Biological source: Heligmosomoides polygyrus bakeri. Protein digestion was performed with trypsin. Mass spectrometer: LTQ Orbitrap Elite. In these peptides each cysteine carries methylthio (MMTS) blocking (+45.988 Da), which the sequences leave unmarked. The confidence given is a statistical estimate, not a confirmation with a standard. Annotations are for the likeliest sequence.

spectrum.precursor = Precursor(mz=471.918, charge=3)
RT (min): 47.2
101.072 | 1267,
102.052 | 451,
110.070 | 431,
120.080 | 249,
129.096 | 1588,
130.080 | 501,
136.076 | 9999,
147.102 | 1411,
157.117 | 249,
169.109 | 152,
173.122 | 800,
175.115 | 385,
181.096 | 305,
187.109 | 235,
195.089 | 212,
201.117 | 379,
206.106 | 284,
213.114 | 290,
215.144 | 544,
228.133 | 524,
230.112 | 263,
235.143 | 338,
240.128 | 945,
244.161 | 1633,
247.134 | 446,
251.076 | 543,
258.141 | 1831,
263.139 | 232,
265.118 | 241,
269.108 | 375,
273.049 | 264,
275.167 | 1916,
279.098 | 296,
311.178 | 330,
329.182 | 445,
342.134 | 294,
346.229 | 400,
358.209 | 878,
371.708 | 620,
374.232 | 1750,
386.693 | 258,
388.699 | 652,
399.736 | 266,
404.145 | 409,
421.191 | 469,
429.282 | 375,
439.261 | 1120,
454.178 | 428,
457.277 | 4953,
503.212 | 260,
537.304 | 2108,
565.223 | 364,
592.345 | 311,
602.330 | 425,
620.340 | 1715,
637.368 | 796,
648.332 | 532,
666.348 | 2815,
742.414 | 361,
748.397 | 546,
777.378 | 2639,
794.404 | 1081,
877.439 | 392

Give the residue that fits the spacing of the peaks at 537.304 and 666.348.
Spacing 129.044 -> glutamate (E), residue mass 129.043.

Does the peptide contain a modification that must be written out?
Negative.

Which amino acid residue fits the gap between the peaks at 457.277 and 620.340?
The residue matching the gap of 163.063 is tyrosine (Y), residue mass 163.063.

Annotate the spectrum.
275.167  y2 +QK
537.304  y4 +YV
666.348  y5 +E
794.404  y6 +Q
358.209  b3 +KQT
457.277  b4 +V
620.340  b5 +Y
748.397  b6 +Q
877.439  b7 +E
258.141  y2-NH3
648.332  y5-H2O
777.378  y6-NH3
388.699  y6-H2O++
120.080  b2-H2O++
439.261  b4-H2O
602.330  b5-H2O
429.282  a4
592.345  a5
228.133  int VQ
230.112  int QT
235.143  int VY-CO
263.139  int VY
329.182  int QTV
101.072  immonium Q
136.076  immonium Y

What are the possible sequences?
{"KQTVYQEYVQK": 0.99}

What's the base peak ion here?
At m/z 136.076 the ion is immonium Y, which denotes the immonium ion of tyrosine.

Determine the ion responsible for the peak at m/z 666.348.
Identity of m/z 666.348: y5 - the last 5 residues (EYVQK), charge 1+.

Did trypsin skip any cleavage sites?
It contains 1, located after K1.

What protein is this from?
Aspartyl protease inhibitor (HPBE_LOCUS8003, A0A183FL91), residues 162 to 172.